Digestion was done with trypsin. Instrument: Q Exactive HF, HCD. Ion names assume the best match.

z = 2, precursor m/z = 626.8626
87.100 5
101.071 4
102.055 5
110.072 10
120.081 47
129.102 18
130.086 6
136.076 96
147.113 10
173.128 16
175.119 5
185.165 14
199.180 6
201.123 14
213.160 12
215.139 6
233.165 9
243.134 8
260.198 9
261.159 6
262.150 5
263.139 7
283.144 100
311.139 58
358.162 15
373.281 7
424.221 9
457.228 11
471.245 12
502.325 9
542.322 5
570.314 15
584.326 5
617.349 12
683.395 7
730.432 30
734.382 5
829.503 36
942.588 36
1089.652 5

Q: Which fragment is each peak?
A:
283.144 → a2
136.076 → imm(Y)
311.139 → b2
120.081 → imm(F)
942.588 → y8
829.503 → y7
730.432 → y6
129.102 → y1-H2O
358.162 → internal-LDE
185.165 → internal-IV-CO
213.160 → internal-IV
617.349 → y5
471.245 → internal-LDEI
457.228 → internal-VLDE
147.113 → y1
502.325 → y4
424.221 → b3
260.198 → y2
233.165 → internal-FI-CO
243.134 → internal-EI
373.281 → y3
215.139 → internal-EI-CO
261.159 → internal-FI
130.086 → y1-NH3
102.055 → imm(E)
1089.652 → y9

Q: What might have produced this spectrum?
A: YFIVLDEILK 99%